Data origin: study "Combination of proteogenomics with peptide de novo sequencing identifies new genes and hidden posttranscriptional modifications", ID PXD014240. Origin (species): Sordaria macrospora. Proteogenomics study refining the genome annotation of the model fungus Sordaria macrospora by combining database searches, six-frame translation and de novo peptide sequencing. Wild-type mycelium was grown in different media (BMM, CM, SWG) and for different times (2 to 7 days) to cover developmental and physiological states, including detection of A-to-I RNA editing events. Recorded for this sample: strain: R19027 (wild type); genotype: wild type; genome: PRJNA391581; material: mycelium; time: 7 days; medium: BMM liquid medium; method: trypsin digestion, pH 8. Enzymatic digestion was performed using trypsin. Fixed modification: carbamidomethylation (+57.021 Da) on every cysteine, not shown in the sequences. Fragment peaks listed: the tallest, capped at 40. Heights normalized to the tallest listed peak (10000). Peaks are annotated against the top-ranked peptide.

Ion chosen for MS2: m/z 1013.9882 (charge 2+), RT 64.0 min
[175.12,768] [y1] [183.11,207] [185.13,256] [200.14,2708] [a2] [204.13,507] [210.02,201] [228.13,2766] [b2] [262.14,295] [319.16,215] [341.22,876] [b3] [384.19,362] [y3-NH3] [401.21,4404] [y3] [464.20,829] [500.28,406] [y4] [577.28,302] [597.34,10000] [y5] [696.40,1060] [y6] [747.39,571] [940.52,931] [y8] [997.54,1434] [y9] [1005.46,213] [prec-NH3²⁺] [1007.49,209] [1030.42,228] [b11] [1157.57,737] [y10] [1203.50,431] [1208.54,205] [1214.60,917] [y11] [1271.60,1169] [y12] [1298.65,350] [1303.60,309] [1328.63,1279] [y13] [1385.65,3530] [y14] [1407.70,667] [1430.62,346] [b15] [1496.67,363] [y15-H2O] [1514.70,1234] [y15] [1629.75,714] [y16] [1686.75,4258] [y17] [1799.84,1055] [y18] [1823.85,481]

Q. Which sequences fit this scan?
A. NIIGDEGGGGCGPFVPVPER
Confidence: 99%

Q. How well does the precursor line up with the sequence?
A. Calculated m/z 1013.9862 implies an error of +2.0 ppm.

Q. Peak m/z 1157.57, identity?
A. Identity of m/z 1157.57: y10 - the last 10 residues (CGPFVPVPER), charge 1+.

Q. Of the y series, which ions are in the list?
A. y1, y3, y4, y5, y6, y8, y9, y10, y11, y12, y13, y14, y15, y16, y17 and y18.

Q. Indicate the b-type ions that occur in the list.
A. b2, b3, b11 and b15.